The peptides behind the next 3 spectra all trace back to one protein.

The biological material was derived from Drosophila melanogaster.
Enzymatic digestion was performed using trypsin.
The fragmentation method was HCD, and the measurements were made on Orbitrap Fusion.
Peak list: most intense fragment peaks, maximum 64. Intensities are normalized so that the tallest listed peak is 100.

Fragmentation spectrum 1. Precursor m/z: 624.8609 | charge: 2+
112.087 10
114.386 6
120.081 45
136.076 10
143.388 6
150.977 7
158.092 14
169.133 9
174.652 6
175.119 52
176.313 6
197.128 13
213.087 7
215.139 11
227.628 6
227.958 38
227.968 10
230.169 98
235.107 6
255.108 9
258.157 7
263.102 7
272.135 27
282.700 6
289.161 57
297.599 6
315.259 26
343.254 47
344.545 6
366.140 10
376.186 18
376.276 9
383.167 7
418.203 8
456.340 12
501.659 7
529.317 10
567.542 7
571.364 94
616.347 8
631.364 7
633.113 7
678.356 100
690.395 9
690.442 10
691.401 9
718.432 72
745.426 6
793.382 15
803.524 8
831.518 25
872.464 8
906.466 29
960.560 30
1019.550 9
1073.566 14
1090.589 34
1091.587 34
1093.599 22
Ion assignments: 175.119 y1 +R, 289.161 y2 +N, 418.203 y3 +E, 678.356 y5 +FL, 793.382 y6 +D, 906.466 y7 +I, 343.254 b1 +(tmt)-L, 456.340 b2 +I, 571.364 b3 +D, 718.432 b4 +F, 831.518 b5 +L, 960.560 b6 +E, 158.092 y1-NH3, 272.135 y2-NH3, 315.259 a1, 690.442 a4, 803.524 a5, 616.347 prec-NH3 2+, 235.107 int(DF-CO), 263.102 int(DF), 376.186 int(IDF), 112.087 imm. R-NH3, 120.081 imm. F, 230.169 tag ion
Top candidate: (tmt)-LIDFLENR
Confidence: high

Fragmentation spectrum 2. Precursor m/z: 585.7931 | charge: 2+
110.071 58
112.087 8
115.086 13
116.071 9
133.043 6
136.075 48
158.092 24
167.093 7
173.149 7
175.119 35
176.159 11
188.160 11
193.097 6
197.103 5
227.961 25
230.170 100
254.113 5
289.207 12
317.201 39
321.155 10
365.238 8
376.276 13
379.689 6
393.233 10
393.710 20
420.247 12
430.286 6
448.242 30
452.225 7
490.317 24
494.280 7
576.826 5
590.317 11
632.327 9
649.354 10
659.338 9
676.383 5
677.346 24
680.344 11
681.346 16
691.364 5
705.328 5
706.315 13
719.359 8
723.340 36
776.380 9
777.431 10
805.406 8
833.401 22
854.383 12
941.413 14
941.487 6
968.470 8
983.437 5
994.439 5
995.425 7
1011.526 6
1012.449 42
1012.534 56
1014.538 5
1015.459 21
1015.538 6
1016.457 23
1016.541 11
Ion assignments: 175.119 y1 +R, 452.225 y4 +GGY, 723.340 y7 +PSS, 854.383 y8 +M, 317.201 b1 +(tmt)-S, 448.242 b2 +M, 632.327 b4 +PS, 719.359 b5 +S, 776.380 b6 +G, 833.401 b7 +G, 158.092 y1-NH3, 321.155 y2-NH3, 705.328 y7-H2O, 706.315 y7-NH3, 289.207 a1, 420.247 a2, 691.364 a5, 805.406 a7, 112.087 imm. R-NH3, 136.075 imm. Y, 230.170 tag ion
Top candidate: (tmt)-SMPSSGGYR
Confidence: high

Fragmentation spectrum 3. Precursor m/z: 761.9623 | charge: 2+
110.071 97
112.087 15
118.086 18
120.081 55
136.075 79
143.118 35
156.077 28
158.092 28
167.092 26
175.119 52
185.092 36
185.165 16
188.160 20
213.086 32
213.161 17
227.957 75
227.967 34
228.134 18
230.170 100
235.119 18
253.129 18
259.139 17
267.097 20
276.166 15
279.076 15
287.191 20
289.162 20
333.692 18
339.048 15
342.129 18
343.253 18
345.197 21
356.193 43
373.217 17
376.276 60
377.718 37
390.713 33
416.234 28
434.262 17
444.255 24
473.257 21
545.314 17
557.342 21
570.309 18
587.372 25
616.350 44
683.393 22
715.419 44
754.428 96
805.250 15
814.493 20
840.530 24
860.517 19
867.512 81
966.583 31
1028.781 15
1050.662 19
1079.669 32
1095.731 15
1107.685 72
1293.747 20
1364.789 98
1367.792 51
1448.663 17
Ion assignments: 175.119 y1 +R, 276.166 y2 +T, 373.217 y3 +P, 444.255 y4 +A, 557.342 y5 +L, 840.530 y8 +ALV, 1050.662 y10 +PI, 1107.685 y11 +G, 287.191 b1 +(tmt)-G, 416.234 b2 +E, 473.257 b3 +G, 570.309 b4 +P, 683.393 b5 +I, 754.428 b6 +A, 867.512 b7 +L, 966.583 b8 +V, 1079.669 b9 +L, 158.092 y1-NH3, 259.139 y2-NH3, 356.193 y3-NH3, 112.087 imm. R-NH3, 230.170 tag ion
Top candidate: (tmt)-GEGPIALVLAPTR
Confidence: high

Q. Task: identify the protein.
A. RNA helicase (mahe, Q9W3M7).

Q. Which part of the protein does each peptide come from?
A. GEGPIALVLAPTR (308-320), LIDFLENR (373-380), SMPSSGGYR (627-635).

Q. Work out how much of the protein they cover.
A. 30 of 945 residues covered (3%).